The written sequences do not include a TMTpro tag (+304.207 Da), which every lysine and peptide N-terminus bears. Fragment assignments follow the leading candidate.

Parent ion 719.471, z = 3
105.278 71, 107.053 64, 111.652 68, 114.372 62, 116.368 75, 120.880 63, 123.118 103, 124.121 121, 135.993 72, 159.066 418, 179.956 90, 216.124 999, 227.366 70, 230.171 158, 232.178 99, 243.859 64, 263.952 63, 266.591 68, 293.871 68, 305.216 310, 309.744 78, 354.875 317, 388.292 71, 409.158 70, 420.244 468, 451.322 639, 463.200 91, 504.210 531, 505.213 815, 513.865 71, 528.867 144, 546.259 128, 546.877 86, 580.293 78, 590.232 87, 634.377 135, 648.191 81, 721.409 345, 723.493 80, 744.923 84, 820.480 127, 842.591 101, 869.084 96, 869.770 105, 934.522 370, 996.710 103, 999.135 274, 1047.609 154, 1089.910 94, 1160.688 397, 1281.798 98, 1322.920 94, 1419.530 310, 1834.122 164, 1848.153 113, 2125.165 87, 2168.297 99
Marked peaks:
451.322	y1
996.710	y3
869.084	y10²⁺
420.244	b1
634.377	b3
721.409	b4
820.480	b5
934.522	b6
1047.609	b7
1160.688	b8
305.216	cleaved tag
Call: DLTSVNILLKK
P(correct): 0.99
Molecular formula: C80[13C]21H177N17[15N]6O26 | Share of listed intensity explained: 31% | Cleavages seen: 8 of 10 | Neutral mass: 2155.391 Da | Residues the ladder does not order: L2-T3, L9-K10

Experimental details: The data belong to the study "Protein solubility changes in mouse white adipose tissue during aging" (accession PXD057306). The sample analysed here came from Mus musculus. Experimental condition: run type: fraction series; material: white adipose tissue; fraction: basic pH reverse phase fraction 12. Enzyme: trypsin. The spectra come from Q Exactive HF, and fragmentation was by HCD.